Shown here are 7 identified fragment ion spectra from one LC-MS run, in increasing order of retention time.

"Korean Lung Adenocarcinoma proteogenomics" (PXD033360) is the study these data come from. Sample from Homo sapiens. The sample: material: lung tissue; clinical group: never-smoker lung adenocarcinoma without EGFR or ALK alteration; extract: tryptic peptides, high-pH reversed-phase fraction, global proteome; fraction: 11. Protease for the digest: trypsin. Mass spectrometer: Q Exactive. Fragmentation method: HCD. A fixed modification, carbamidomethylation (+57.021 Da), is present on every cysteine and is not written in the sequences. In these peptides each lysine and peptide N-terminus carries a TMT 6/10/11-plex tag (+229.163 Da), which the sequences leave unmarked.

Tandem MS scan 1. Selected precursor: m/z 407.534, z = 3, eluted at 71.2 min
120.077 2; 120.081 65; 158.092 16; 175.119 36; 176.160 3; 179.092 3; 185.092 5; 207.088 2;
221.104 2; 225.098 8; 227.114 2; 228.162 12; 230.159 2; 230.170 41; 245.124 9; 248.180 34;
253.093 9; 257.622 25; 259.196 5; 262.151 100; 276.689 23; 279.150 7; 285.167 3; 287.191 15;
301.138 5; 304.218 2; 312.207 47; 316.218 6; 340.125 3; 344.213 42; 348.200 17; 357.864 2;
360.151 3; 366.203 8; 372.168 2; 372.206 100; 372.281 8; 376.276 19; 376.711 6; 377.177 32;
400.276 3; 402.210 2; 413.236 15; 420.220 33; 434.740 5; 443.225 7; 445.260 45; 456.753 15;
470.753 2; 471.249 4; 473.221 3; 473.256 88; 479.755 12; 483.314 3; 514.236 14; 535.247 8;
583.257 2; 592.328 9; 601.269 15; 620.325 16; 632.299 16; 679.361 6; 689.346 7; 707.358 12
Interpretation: NEFSHDSR (firm)
Annotated peaks:
120.077 2 ?; 120.081 65 imm(F); 158.092 16 y1-NH3; 175.119 36 y1; 176.160 3 ?; 179.092 3 ?; 185.092 5 ?; 207.088 2 SH-H2O internal;
221.104 2 ?; 225.098 8 SH internal; 227.114 2 ?; 228.162 12 ?; 230.159 2 ?; 230.170 41 whole tag; 245.124 9 y2-NH3; 248.180 34 ?;
253.093 9 HD internal; 257.622 25 y4++; 259.196 5 ?; 262.151 100 y2; 276.689 23 ?; 279.150 7 ?; 285.167 3 ?; 287.191 15 ?;
301.138 5 y5++; 304.218 2 ?; 312.207 47 ?; 316.218 6 a1; 340.125 3 SHD internal; 344.213 42 b1; 348.200 17 ?; 357.864 2 ?;
360.151 3 y3-NH3; 366.203 8 ?; 372.168 2 FSH internal; 372.206 100 ?; 372.281 8 ?; 376.276 19 ?; 376.711 6 ?; 377.177 32 y3;
400.276 3 ?; 402.210 2 ?; 413.236 15 ?; 420.220 33 ?; 434.740 5 ?; 443.225 7 ?; 445.260 45 a2; 456.753 15 ?;
470.753 2 ?; 471.249 4 ?; 473.221 3 ?; 473.256 88 b2; 479.755 12 ?; 483.314 3 ?; 514.236 14 y4; 535.247 8 ?;
583.257 2 y5-H2O; 592.328 9 a3; 601.269 15 y5; 620.325 16 b3; 632.299 16 ?; 679.361 6 a4; 689.346 7 b4-H2O; 707.358 12 b4

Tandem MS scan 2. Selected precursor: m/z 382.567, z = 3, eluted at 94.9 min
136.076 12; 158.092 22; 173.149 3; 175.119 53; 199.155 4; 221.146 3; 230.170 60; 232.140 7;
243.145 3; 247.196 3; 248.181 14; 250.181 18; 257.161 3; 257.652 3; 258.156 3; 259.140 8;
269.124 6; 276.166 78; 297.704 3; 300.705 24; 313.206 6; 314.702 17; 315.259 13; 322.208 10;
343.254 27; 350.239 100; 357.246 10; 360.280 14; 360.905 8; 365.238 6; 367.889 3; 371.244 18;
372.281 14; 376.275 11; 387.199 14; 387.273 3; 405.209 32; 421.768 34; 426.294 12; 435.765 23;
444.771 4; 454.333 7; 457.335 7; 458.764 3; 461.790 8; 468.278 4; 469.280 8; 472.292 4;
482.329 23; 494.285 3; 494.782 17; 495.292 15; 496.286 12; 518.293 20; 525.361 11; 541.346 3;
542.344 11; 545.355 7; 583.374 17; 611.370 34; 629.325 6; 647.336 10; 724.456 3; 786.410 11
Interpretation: IRELETR (firm)
Annotated peaks:
136.076 12 ?; 158.092 22 y1-NH3; 173.149 3 ?; 175.119 53 y1; 199.155 4 ?; 221.146 3 ?; 230.170 60 whole tag; 232.140 7 ?;
243.145 3 ?; 247.196 3 ?; 248.181 14 ?; 250.181 18 b2++; 257.161 3 ?; 257.652 3 ?; 258.156 3 y2-H2O; 259.140 8 y2-NH3;
269.124 6 ?; 276.166 78 y2; 297.704 3 ?; 300.705 24 ?; 313.206 6 ?; 314.702 17 b3++; 315.259 13 a1; 322.208 10 ?;
343.254 27 b1; 350.239 100 ?; 357.246 10 ?; 360.280 14 ?; 360.905 8 ?; 365.238 6 ?; 367.889 3 ?; 371.244 18 b4++;
372.281 14 ?; 376.275 11 ?; 387.199 14 y3-H2O; 387.273 3 ?; 405.209 32 y3; 421.768 34 ?; 426.294 12 ?; 435.765 23 b5++;
444.771 4 ?; 454.333 7 ?; 457.335 7 ?; 458.764 3 ?; 461.790 8 ?; 468.278 4 ?; 469.280 8 ?; 472.292 4 ?;
482.329 23 b2-NH3; 494.285 3 ?; 494.782 17 ?; 495.292 15 ?; 496.286 12 ?; 518.293 20 y4; 525.361 11 ?; 541.346 3 ?;
542.344 11 ?; 545.355 7 ?; 583.374 17 ?; 611.370 34 b3-NH3; 629.325 6 y5-H2O; 647.336 10 y5; 724.456 3 b4-NH3; 786.410 11 y6-NH3

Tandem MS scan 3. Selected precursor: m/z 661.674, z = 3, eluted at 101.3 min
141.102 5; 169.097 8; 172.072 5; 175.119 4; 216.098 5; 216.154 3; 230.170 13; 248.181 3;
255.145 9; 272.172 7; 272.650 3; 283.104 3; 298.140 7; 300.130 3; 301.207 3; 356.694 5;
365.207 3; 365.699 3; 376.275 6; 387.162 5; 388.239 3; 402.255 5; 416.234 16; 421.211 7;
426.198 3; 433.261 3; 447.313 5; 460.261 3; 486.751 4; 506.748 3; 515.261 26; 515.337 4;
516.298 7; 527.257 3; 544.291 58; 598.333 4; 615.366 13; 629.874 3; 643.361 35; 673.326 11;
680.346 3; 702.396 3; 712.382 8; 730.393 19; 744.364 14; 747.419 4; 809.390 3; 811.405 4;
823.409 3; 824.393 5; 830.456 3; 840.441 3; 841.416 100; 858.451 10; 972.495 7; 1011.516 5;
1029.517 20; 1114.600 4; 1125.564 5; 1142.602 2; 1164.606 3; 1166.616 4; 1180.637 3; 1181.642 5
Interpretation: GEQVSQNGLPAEQGSPR (good)
Annotated peaks:
141.102 5 PA-CO internal; 169.097 8 PA internal; 172.072 5 NG internal; 175.119 4 y1; 216.098 5 SQ internal; 216.154 3 ?; 230.170 13 whole tag; 248.181 3 ?;
255.145 9 y2-NH3; 272.172 7 y2; 272.650 3 ?; 283.104 3 ?; 298.140 7 PAE internal; 300.130 3 QNG internal; 301.207 3 ?; 356.694 5 ?;
365.207 3 ?; 365.699 3 ?; 376.275 6 ?; 387.162 5 SQNG internal; 388.239 3 a2; 402.255 5 ?; 416.234 16 b2; 421.211 7 y8++;
426.198 3 PAEQ internal; 433.261 3 ?; 447.313 5 ?; 460.261 3 ?; 486.751 4 ?; 506.748 3 ?; 515.261 26 ?; 515.337 4 ?;
516.298 7 a3; 527.257 3 ?; 544.291 58 b3; 598.333 4 ?; 615.366 13 a4; 629.874 3 ?; 643.361 35 b4; 673.326 11 y6;
680.346 3 ?; 702.396 3 a5; 712.382 8 b5-H2O; 730.393 19 b5; 744.364 14 y7; 747.419 4 ?; 809.390 3 ?; 811.405 4 ?;
823.409 3 y8-H2O; 824.393 5 y8-NH3; 830.456 3 a6; 840.441 3 b6-H2O; 841.416 100 y8; 858.451 10 b6; 972.495 7 b7; 1011.516 5 y10;
1029.517 20 b8; 1114.600 4 a9; 1125.564 5 y11; 1142.602 2 b9; 1164.606 3 ?; 1166.616 4 ?; 1180.637 3 ?; 1181.642 5 ?

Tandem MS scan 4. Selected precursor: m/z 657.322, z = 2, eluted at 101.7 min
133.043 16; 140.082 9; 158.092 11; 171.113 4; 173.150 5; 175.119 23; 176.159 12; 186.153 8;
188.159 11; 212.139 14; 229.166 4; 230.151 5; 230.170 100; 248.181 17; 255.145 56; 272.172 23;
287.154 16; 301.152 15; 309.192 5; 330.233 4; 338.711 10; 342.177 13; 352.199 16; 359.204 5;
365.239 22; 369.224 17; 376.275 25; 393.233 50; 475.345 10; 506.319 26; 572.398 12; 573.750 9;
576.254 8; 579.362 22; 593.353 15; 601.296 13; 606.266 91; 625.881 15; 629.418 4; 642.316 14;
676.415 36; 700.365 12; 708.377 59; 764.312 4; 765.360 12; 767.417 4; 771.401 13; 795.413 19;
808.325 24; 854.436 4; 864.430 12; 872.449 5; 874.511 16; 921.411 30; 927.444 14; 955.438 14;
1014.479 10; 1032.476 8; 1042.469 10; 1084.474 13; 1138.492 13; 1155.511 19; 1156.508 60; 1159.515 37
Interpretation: YLSDSCSPR (firm)
Annotated peaks:
133.043 16 imm(C(cam)); 140.082 9 ?; 158.092 11 y1-NH3; 171.113 4 ?; 173.150 5 ?; 175.119 23 y1; 176.159 12 ?; 186.153 8 ?;
188.159 11 ?; 212.139 14 ?; 229.166 4 ?; 230.151 5 ?; 230.170 100 whole tag; 248.181 17 ?; 255.145 56 y2-NH3; 272.172 23 y2;
287.154 16 ?; 301.152 15 ?; 309.192 5 ?; 330.233 4 ?; 338.711 10 ?; 342.177 13 y3-NH3; 352.199 16 ?; 359.204 5 y3;
365.239 22 a1; 369.224 17 ?; 376.275 25 ?; 393.233 50 b1; 475.345 10 ?; 506.319 26 b2; 572.398 12 ?; 573.750 9 ?;
576.254 8 ?; 579.362 22 ?; 593.353 15 b3; 601.296 13 ?; 606.266 91 y5; 625.881 15 ?; 629.418 4 ?; 642.316 14 ?;
676.415 36 ?; 700.365 12 ?; 708.377 59 b4; 764.312 4 ?; 765.360 12 ?; 767.417 4 a5; 771.401 13 ?; 795.413 19 b5;
808.325 24 y7; 854.436 4 ?; 864.430 12 ?; 872.449 5 ?; 874.511 16 ?; 921.411 30 y8; 927.444 14 a6; 955.438 14 b6;
1014.479 10 a7; 1032.476 8 ?; 1042.469 10 b7; 1084.474 13 ?; 1138.492 13 ?; 1155.511 19 ?; 1156.508 60 ?; 1159.515 37 ?

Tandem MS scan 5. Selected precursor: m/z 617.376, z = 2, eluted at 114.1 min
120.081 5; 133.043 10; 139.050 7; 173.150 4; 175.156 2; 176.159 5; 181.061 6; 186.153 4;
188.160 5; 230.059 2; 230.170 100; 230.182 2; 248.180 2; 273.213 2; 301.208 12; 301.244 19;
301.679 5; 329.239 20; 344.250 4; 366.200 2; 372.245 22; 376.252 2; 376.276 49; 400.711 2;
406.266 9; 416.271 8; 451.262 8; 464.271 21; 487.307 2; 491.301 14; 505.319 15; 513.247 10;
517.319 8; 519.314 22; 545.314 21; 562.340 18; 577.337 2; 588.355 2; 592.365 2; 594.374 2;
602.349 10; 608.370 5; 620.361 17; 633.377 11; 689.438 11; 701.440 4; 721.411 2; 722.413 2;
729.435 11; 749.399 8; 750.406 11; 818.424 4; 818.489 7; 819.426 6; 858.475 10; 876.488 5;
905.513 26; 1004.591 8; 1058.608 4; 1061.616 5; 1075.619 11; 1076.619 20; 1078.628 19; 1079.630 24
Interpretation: VSEAIEK (good)
Annotated peaks:
120.081 5 ?; 133.043 10 ?; 139.050 7 ?; 173.150 4 ?; 175.156 2 ?; 176.159 5 ?; 181.061 6 ?; 186.153 4 ?;
188.160 5 ?; 230.059 2 ?; 230.170 100 whole tag; 230.182 2 ?; 248.180 2 ?; 273.213 2 ?; 301.208 12 ?; 301.244 19 a1;
301.679 5 ?; 329.239 20 b1; 344.250 4 ?; 366.200 2 ?; 372.245 22 ?; 376.252 2 ?; 376.276 49 y1; 400.711 2 ?;
406.266 9 ?; 416.271 8 b2; 451.262 8 ?; 464.271 21 ?; 487.307 2 y2-H2O; 491.301 14 ?; 505.319 15 y2; 513.247 10 ?;
517.319 8 a3; 519.314 22 ?; 545.314 21 b3; 562.340 18 ?; 577.337 2 ?; 588.355 2 ?; 592.365 2 ?; 594.374 2 ?;
602.349 10 ?; 608.370 5 precursor-H2O++; 620.361 17 ?; 633.377 11 ?; 689.438 11 y4; 701.440 4 a5; 721.411 2 ?; 722.413 2 ?;
729.435 11 b5; 749.399 8 ?; 750.406 11 ?; 818.424 4 ?; 818.489 7 y5; 819.426 6 ?; 858.475 10 b6; 876.488 5 ?;
905.513 26 y6; 1004.591 8 ?; 1058.608 4 ?; 1061.616 5 ?; 1075.619 11 ?; 1076.619 20 ?; 1078.628 19 ?; 1079.630 24 ?

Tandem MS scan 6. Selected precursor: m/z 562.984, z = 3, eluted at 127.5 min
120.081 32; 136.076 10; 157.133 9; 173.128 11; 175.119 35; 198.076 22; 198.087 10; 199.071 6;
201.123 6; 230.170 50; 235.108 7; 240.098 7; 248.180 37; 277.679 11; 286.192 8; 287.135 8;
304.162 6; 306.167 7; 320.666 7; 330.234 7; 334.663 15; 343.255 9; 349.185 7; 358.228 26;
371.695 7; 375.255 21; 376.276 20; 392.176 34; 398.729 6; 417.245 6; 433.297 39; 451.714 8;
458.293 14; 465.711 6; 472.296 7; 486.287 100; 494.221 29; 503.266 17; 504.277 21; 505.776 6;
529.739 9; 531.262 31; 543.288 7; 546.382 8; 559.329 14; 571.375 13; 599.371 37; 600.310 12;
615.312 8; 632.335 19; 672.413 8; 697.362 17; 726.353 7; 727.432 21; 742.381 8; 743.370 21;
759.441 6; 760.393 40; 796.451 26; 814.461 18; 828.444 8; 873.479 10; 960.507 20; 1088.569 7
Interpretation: QQIQSIQQSIER (firm)
Annotated peaks:
120.081 32 ?; 136.076 10 ?; 157.133 9 ?; 173.128 11 SI-CO internal; 175.119 35 y1; 198.076 22 ?; 198.087 10 ?; 199.071 6 ?;
201.123 6 SI internal; 230.170 50 whole tag; 235.108 7 ?; 240.098 7 ?; 248.180 37 ?; 277.679 11 ?; 286.192 8 ?; 287.135 8 y2-NH3;
304.162 6 y2; 306.167 7 ?; 320.666 7 ?; 330.234 7 a1; 334.663 15 ?; 343.255 9 ?; 349.185 7 ?; 358.228 26 b1;
371.695 7 y6-H2O++; 375.255 21 ?; 376.276 20 ?; 392.176 34 ?; 398.729 6 ?; 417.245 6 y3; 433.297 39 ?; 451.714 8 ?;
458.293 14 a2; 465.711 6 ?; 472.296 7 ?; 486.287 100 b2; 494.221 29 ?; 503.266 17 ?; 504.277 21 y4; 505.776 6 ?;
529.739 9 ?; 531.262 31 ?; 543.288 7 ?; 546.382 8 ?; 559.329 14 ?; 571.375 13 a3; 599.371 37 b3; 600.310 12 ?;
615.312 8 y5-NH3; 632.335 19 y5; 672.413 8 ?; 697.362 17 ?; 726.353 7 ?; 727.432 21 b4; 742.381 8 y6-H2O; 743.370 21 y6-NH3;
759.441 6 ?; 760.393 40 y6; 796.451 26 b5-H2O; 814.461 18 b5; 828.444 8 ?; 873.479 10 y7; 960.507 20 y8; 1088.569 7 y9

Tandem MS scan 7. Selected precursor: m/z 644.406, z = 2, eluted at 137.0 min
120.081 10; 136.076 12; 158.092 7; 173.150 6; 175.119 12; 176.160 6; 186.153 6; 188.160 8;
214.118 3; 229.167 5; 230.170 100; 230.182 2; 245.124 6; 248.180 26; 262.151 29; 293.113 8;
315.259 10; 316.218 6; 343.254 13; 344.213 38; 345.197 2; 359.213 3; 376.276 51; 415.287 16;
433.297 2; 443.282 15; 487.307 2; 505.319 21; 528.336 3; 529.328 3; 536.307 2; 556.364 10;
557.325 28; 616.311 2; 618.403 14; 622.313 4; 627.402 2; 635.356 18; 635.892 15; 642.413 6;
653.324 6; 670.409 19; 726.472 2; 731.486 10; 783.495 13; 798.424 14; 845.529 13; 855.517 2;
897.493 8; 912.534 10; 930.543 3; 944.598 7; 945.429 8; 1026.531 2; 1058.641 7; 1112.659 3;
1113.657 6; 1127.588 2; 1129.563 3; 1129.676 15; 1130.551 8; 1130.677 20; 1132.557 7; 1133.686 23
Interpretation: NVNLLEK (firm)
Annotated peaks:
120.081 10 ?; 136.076 12 ?; 158.092 7 ?; 173.150 6 ?; 175.119 12 ?; 176.160 6 ?; 186.153 6 ?; 188.160 8 ?;
214.118 3 ?; 229.167 5 ?; 230.170 100 whole tag; 230.182 2 ?; 245.124 6 ?; 248.180 26 ?; 262.151 29 ?; 293.113 8 ?;
315.259 10 ?; 316.218 6 a1; 343.254 13 ?; 344.213 38 b1; 345.197 2 ?; 359.213 3 ?; 376.276 51 y1; 415.287 16 a2;
433.297 2 ?; 443.282 15 b2; 487.307 2 y2-H2O; 505.319 21 y2; 528.336 3 ?; 529.328 3 a3; 536.307 2 ?; 556.364 10 ?;
557.325 28 b3; 616.311 2 ?; 618.403 14 y3; 622.313 4 ?; 627.402 2 ?; 635.356 18 ?; 635.892 15 precursor-NH3++; 642.413 6 a4;
653.324 6 ?; 670.409 19 b4; 726.472 2 ?; 731.486 10 y4; 783.495 13 b5; 798.424 14 ?; 845.529 13 y5; 855.517 2 ?;
897.493 8 ?; 912.534 10 b6; 930.543 3 ?; 944.598 7 y6; 945.429 8 ?; 1026.531 2 ?; 1058.641 7 ?; 1112.659 3 ?;
1113.657 6 ?; 1127.588 2 ?; 1129.563 3 ?; 1129.676 15 ?; 1130.551 8 ?; 1130.677 20 ?; 1132.557 7 ?; 1133.686 23 ?
Probably co-isolated: IYEYVESR [z=2] - y1 175.119, y2 262.151, b3 635.356, y5 653.324, b4 798.424, b5 897.493, y7 945.429, b6 1026.531